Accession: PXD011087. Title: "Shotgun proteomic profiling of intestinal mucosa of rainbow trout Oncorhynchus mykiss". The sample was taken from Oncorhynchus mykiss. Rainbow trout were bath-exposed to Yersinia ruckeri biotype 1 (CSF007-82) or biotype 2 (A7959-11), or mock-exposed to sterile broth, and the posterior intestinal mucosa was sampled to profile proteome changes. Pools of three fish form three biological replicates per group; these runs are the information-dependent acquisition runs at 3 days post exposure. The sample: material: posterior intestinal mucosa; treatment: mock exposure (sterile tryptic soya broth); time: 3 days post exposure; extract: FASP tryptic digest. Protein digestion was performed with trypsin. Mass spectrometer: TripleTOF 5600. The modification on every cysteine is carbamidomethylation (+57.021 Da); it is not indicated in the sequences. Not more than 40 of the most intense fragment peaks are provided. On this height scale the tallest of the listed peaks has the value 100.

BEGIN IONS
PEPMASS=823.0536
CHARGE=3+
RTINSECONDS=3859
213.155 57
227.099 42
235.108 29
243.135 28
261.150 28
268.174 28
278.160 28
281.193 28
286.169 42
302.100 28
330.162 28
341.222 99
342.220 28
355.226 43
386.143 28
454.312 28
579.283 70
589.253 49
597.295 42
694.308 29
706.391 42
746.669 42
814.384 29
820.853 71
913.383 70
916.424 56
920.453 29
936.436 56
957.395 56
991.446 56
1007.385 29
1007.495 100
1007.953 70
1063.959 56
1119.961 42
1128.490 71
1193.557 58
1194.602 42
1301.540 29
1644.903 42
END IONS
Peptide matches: {"VLQLTSWDEDSWANKDTEAMK": "high, 90%"}
Modified residues: none | Mass error: +0.7 ppm | Explained intensity: 32% | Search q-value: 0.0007 | Observed mass: 2466.139 Da
Peak identities: y9 at 1007.495, b3 at 341.222, y5 at 579.283, y15^2+ at 913.383, y10 at 1193.557, y8 at 936.436, y18^2+ at 1063.959, y10^2+ at 597.295, y6 at 694.308